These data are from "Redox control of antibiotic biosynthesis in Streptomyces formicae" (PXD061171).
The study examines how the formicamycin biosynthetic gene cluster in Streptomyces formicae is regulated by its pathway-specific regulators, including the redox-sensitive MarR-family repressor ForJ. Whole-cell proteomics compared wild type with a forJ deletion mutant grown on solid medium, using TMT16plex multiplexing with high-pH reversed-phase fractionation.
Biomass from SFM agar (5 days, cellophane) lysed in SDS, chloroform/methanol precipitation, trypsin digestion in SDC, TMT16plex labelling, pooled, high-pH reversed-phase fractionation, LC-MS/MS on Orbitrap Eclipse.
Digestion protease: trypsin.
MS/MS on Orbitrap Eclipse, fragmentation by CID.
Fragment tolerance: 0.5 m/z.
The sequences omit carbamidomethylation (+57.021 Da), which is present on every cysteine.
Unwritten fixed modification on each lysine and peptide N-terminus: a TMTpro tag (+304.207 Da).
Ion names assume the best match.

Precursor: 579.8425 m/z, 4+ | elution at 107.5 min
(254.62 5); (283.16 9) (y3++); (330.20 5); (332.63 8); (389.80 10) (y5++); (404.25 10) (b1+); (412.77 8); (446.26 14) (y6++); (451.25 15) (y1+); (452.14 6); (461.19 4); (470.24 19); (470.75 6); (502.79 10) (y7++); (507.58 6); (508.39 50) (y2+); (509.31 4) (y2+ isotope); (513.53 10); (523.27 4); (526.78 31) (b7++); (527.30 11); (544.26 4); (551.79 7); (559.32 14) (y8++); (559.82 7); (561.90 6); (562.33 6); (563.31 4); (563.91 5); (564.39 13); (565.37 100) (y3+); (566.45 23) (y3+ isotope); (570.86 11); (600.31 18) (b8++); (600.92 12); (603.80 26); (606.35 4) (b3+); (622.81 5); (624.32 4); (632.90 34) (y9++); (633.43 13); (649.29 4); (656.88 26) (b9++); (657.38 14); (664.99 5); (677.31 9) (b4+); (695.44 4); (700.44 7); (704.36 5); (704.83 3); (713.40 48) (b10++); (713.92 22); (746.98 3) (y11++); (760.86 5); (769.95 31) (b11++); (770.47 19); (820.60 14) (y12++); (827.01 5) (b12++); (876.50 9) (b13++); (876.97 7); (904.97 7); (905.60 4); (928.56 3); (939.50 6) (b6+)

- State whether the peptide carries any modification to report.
  Yes. Reportable: oxidation on M5.

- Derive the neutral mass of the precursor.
  Take the m/z, subtract 1.00728, multiply what remains by 4, and you get 2315.341 Da.

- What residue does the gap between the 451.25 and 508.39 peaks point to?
  Measured gap 57.14 versus residue mass 57.02: a match to glycine (G).

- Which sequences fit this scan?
  VTTAM(+15.99)DLFLLLNVGGK [99%]

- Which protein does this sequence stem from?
  O-methyltransferase (KY5_6672c, A0A291QIR9), residues 291 to 306.

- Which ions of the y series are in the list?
  y1, y2, y3, y5, y6, y7, y8, y9, y11 and y12.